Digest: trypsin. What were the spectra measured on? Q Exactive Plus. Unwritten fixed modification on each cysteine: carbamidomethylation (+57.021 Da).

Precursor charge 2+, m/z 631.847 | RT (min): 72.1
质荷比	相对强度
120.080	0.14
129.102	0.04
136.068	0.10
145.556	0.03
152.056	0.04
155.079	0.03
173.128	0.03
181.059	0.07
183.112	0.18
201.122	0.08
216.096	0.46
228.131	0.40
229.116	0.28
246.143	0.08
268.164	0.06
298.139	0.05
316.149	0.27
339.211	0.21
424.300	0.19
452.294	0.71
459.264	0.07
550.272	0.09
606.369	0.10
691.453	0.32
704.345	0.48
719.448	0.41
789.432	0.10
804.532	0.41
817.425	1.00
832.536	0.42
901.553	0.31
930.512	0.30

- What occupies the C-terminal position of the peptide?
  V (valine).

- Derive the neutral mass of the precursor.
  A neutral mass of 1261.679 Da follows from (m/z − 1.00728) × 2.

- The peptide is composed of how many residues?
  The peptide is 11 residues long.

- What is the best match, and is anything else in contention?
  {"RLS[Phospho]LPGLLSQV": "99%"}

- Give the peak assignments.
  y2 = 246.143, b4 = 550.272, b6 = 704.345, b7 = 817.425, b8 = 930.512, y2-H2O = 228.131, y2-NH3 = 229.116, y3-NH3 = 316.149, b3-H3PO4 = 339.211, b4-H3PO4 = 452.294, b6-H3PO4 = 606.369, b7-H3PO4 = 719.448, b8-H3PO4 = 832.536, a7 = 789.432, int. PG = 155.079, int. LS-CO = 173.128, int. LS-H2O = 183.112, int. LS = 201.122, int. SQ = 216.096, int. LPG = 268.164

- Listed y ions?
  y2.